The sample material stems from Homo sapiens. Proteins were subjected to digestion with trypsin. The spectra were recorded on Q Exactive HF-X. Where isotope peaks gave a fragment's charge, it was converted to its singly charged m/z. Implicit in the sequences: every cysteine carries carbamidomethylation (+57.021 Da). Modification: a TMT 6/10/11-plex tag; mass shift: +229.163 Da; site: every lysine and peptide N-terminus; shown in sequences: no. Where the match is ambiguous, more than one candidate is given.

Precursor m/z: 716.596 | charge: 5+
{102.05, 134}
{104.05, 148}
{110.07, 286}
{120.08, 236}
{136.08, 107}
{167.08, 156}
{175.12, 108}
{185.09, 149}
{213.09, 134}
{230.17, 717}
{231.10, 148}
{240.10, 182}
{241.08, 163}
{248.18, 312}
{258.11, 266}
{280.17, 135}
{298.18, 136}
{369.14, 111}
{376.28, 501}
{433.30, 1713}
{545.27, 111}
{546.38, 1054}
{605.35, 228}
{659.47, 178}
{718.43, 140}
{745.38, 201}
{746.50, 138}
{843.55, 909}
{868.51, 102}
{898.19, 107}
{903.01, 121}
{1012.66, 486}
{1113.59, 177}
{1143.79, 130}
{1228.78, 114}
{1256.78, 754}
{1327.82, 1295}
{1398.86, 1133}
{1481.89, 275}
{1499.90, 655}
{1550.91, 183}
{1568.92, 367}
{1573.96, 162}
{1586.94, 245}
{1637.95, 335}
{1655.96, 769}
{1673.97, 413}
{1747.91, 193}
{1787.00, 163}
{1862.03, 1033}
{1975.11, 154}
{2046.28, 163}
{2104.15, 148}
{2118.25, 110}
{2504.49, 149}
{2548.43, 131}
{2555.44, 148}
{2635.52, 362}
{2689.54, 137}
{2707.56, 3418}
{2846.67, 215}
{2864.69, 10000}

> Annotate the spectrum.
376.28 (y1 +K), 433.30 (y2 +G), 546.38 (y3 +I), 659.47 (y4 +I), 746.50 (y5 +S), 1012.66 (b5), 1256.78 (b7 +PF), 1327.82 (b8 +A), 1398.86 (b9 +A), 1499.90 (b10 +T), 1586.94 (b11 +S), 1673.97 (b12 +S), 903.01 (b13++ +M), 1862.03 (b14 +G), 1975.11 (b15 +L), 2104.15 (b16 +E), 1481.89 (b10-H2O), 1568.92 (b11-H2O), 1655.96 (b12-H2O), 1787.00 (b13-H2O), 1228.78 (a7), 102.05 (immonium E), 104.05 (immonium M), 120.08 (immonium F), 230.17 (cleaved tag)

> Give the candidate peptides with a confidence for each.
LKPNTPFAATSSMGLETEEQEP[Oxidation]SIIGK
Probability correct: 85%
Lower-ranked matches: none of these (prob. 15%)

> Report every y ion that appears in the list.
y1, y2, y3, y4 and y5.